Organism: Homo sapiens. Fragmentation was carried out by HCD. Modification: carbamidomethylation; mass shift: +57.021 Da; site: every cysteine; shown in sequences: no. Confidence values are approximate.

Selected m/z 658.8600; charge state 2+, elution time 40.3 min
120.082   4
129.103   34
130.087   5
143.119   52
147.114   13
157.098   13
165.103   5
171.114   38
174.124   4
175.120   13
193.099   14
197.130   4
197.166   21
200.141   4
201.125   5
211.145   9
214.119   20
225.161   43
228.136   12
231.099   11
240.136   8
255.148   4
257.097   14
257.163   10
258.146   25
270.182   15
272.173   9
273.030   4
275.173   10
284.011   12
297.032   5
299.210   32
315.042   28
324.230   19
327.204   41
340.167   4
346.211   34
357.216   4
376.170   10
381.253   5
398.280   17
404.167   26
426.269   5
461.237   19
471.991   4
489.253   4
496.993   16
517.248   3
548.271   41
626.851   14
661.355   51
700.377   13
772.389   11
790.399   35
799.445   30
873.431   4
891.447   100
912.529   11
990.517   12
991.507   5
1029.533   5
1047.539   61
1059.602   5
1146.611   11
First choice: GLVGVTELSDAQK, 99%
Modifications: none; Elemental formula: C56H97N15O21; Calculated monoisotopic mass: 1315.6983 Da; Precursor mass error: +5.4 ppm; Matched intensity: 64%; Bonds covered: 11 of 12; Protein match: SURP and G-patch domain-containing protein 1 (SUGP1, Q8IWZ8); Position in protein: 430-442
Labelled peaks: y1-H2O+ (129.103), y1-NH3+ (130.087), a2+ (143.119), y1+ (147.114), VG internal (157.098), b2+ (171.114), VT internal (201.125), TE internal (231.099), y2-H2O+ (257.163), y2-NH3+ (258.146), b3+ (270.182), y2+ (275.173), a4+ (299.210), b4+ (327.204), y3+ (346.211), VGVT internal (357.216), a5+ (398.280), b5+ (426.269), y4+ (461.237), y5+ (548.271), y6+ (661.355), y7-H2O+ (772.389), y7+ (790.399), y8-H2O+ (873.431), y8+ (891.447), y9+ (990.517), y10-H2O+ (1029.533), y10+ (1047.539), y11+ (1146.611)